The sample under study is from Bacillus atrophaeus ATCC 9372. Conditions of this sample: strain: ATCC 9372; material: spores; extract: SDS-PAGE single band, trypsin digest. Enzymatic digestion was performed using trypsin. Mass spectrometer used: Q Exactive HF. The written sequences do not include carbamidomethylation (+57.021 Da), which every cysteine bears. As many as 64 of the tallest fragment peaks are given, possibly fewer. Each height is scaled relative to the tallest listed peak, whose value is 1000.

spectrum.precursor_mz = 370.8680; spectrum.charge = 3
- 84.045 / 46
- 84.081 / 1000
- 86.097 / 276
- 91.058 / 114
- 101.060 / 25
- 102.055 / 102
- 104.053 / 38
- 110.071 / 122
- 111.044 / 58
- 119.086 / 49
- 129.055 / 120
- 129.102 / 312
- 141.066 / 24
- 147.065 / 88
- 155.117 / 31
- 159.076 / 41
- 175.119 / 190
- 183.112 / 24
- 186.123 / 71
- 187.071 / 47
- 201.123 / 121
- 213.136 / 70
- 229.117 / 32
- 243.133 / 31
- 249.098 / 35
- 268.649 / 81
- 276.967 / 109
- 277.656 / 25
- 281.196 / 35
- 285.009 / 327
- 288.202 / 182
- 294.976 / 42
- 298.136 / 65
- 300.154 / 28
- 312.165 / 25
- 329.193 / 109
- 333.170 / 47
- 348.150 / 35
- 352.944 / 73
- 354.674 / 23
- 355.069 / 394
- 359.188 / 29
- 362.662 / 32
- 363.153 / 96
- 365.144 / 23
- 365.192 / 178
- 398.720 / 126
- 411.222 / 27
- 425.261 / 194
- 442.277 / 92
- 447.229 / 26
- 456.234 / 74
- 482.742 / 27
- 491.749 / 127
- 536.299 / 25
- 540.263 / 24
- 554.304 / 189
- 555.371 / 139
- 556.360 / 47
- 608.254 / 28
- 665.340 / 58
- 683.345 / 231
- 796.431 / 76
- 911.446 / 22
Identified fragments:
mz,ion
175.119,y1
288.202,y2
425.261,y3
213.136,y3^2
554.304,y4
277.656,y4^2
683.345,y5
796.431,y6
398.720,y6^2
911.446,y7
456.234,y7^2
491.749,y8^2
536.299,y4-H2O
268.649,y4-H2O^2
665.340,y5-H2O
333.170,y5-H2O^2
447.229,y7-H2O^2
482.742,y8-H2O^2
183.112,b2-NH3
298.136,b3-NH3
411.222,b4-NH3
540.263,b5-NH3
365.192,parent-NH3^3
300.154,int. ADL
84.045,immonium E-H2O
84.081,immonium K-NH3
86.097,immonium L/I
102.055,immonium E
110.071,immonium H
Ranking:
#1 KADLEEHLR (confidence 0.99)
Elemental formula: C47H79N15O16
Calculated mass: 1109.5829 Da
Error: -0.7 ppm
Matched intensity: 56%
Bonds covered: 8 of 8
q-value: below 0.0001
Precursor neutral mass: 1109.582 Da
Order not fixed by the main ion series: none